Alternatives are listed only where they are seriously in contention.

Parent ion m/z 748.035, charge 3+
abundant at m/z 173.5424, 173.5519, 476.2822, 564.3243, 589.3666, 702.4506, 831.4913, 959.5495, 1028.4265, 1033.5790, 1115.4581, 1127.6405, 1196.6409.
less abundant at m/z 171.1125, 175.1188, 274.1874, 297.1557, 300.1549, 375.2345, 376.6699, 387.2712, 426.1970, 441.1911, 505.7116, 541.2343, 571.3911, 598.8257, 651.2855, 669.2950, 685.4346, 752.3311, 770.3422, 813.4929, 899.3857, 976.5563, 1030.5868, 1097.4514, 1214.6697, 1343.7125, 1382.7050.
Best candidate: HSAGSTQTEESPAQELLTSLR
Assignment confidence: high
Alternatives: -
Modifications: none
Chemical formula: C92H152N28O37
Theoretical neutral mass: 2241.0873 Da
Bonds covered: 14 of 20
Observed mass: 2241.083 Da
Order not fixed by the main ion series: H1-T6, S19-L20
Ions assigned:
175.1188: y1
297.1557: int. PAQ
375.2345: y3
376.6699: b8-H2O++
426.1970: int. PAQE
441.1911: b9-H2O++
476.2822: y4
505.7116: b10-H2O++
541.2343: b6
564.3243: y10++
589.3666: y5
651.2855: b7-H2O
669.2950: b7
702.4506: y6
752.3311: b8-H2O
770.3422: b8
831.4913: y7
899.3857: b9
959.5495: y8
1028.4265: b10
1030.5868: y9
1097.4514: b11-H2O
1115.4581: b11
1127.6405: y10
1214.6697: y11
1343.7125: y12

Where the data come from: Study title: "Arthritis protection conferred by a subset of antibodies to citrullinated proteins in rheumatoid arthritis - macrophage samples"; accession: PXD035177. Sampled organism(s): Mus musculus. Sample conditions: material: macrophage protein extract; treatment: LPS stimulation overnight; dose: 500 ng/ml LPS; extract: immunoprecipitation with biotinylated monoclonal antibody. Enzymatic digestion was performed using trypsin. The instrument was Orbitrap Fusion Lumos, and the fragmentation method was HCD.